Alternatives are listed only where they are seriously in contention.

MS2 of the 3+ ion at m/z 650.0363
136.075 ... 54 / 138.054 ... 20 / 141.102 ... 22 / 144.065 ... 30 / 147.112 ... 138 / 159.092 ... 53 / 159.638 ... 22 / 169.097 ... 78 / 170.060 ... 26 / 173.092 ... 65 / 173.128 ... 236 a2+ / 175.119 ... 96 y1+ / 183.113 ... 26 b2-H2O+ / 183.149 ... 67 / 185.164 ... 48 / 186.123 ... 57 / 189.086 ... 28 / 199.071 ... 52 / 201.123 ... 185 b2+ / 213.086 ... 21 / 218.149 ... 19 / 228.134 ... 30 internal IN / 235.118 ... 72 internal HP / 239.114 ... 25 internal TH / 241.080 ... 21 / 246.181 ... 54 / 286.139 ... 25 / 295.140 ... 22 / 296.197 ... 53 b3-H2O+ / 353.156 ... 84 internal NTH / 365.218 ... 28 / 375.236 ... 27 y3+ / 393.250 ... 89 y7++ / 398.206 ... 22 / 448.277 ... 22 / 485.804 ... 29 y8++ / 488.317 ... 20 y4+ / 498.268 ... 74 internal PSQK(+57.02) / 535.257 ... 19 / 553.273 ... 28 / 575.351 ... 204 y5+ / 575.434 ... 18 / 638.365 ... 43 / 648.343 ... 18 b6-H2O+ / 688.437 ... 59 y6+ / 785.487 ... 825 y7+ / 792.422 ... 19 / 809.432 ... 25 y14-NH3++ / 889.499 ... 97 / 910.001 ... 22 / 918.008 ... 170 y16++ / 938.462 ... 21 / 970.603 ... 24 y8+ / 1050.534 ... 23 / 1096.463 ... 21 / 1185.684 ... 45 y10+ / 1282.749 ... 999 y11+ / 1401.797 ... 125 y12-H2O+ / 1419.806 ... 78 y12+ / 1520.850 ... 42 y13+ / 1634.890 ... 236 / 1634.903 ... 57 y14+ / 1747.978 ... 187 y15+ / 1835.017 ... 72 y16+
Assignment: LSINTHPSQK(+57.02)PLSITVR, high, 90%
Mods: carbamidomethylation on K10
Calculated monoisotopic mass: 1947.0902 Da
Intensity explained: 72%
Bonds covered: 14 of 16
Source protein: Complement C3 (C3, P01024)
Position in protein: 409-425
Measured neutral mass: 1947.087 Da
Order taken from the database: S8-Q9, T15-V16

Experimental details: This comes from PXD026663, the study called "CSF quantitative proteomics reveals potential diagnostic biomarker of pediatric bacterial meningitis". The material is from Homo sapiens. Sample conditions: material: cerebrospinal fluid. The enzyme used for digestion was trypsin. Mass spectrometer: Q Exactive. Fragment peaks have been charge-reduced to 1+ wherever their charge could be determined.